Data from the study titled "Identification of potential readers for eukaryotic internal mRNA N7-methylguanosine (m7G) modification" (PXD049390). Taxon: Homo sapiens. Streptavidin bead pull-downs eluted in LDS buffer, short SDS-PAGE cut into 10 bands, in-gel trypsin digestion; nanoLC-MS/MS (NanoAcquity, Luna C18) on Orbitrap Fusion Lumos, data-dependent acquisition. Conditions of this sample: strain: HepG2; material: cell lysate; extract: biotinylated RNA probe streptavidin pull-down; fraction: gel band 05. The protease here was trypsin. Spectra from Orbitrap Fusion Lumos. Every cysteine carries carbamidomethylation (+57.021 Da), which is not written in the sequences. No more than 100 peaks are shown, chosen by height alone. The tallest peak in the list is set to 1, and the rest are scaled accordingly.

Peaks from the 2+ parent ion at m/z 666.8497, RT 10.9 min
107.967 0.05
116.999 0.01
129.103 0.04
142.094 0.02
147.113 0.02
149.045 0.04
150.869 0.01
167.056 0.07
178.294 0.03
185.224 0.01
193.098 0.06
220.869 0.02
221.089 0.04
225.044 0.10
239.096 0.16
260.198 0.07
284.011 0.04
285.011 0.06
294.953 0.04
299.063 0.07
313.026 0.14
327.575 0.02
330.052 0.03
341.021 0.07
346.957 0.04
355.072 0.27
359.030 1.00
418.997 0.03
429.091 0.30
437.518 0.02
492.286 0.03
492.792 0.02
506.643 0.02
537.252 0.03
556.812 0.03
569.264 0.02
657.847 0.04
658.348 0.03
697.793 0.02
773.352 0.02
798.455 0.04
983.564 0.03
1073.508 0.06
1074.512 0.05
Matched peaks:
| m/z | ion |
|---|---|
| 147.11 | y1 +K |
| 260.20 | y2 +I |
| 798.46 | y7 |
| 983.56 | y9 +GK |
| 492.29 | y9++ |
| 556.81 | y10++ +E |
| 221.09 | b2 +GY |
| 773.35 | b7 |
| 1073.51 | b10 +KGD |
| 537.25 | b10++ |
| 129.10 | y1-H2O |
| 193.10 | a2 |
| 657.85 | p-H2O++ |
| 492.79 | y9++ iso1 |
| 658.35 | p-H2O++ iso1 |
| 1074.51 | b10 iso1 |
Candidate peptides:
1. GYEGKTHKGDIK	0.90
PTMs: none
Molecular formula: C58H93N17O19
Calculated monoisotopic mass: 1331.6834 Da
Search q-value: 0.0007
Protein match: Cell growth-regulating nucleolar protein (LYAR, Q9NX58)
Position in protein: 62-73
Protein's organism: Homo sapiens
Residues the ladder does not order: G1-Y2, G4-K5, T6-H7, K8-D10